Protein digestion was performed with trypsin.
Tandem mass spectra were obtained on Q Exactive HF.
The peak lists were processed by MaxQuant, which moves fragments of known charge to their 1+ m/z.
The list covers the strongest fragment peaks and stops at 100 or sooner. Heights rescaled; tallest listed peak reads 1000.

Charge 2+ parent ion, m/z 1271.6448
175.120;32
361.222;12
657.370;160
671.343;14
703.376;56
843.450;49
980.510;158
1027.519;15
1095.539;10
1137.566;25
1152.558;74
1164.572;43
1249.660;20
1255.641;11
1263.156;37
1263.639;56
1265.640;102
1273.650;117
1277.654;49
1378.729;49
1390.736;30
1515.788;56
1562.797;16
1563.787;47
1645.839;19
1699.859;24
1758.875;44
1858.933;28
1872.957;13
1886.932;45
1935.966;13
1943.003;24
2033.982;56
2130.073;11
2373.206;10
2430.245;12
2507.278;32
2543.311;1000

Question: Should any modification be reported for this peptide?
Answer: No reportable modification.

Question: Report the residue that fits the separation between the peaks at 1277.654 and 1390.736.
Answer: Delta = 113.082; match: leucine or isoleucine (L/I) (residue mass 113.084).

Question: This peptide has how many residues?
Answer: It has 24 residues.

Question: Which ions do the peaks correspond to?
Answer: 175.120 -> y1+ +R, 361.222 -> y3+ +SV, 657.370 -> y6+ +PQA, 843.450 -> y7+ +W, 980.510 -> y8+ +H, 1095.539 -> y9+ +D, 1152.558 -> y10+ +G, 1265.640 -> y11+ +L, 1378.729 -> y12+ +I, 1515.788 -> y13+ +H, 1758.875 -> y15+ +NE, 1943.003 -> y17+ +AL, 671.343 -> b8+, 1027.519 -> b11+ +LNE, 1164.572 -> b12+ +H, 1277.654 -> b13+ +I, 1390.736 -> b14+ +L, 1562.797 -> b16+ +GD, 1699.859 -> b17+ +H, 1249.660 -> a13+

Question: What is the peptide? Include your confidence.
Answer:
1. LGVGSGEALNEHILGDHWPQASVR, almost certain, 99%

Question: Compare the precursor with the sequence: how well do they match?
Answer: The mass error is +1.0 ppm, as the calculated m/z is 1271.6435.

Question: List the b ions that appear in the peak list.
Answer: b8, b11, b12, b13, b14, b16 and b17.

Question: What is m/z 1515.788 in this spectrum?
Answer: m/z 1515.788 is identified as y13+, representing the last 13 residues (HILGDHWPQASVR), charge 1+.

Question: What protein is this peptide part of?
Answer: F420-dependent glucose-6-phosphate dehydrogenase (fgd4, A0ABY3YWL5), residues 100 to 123.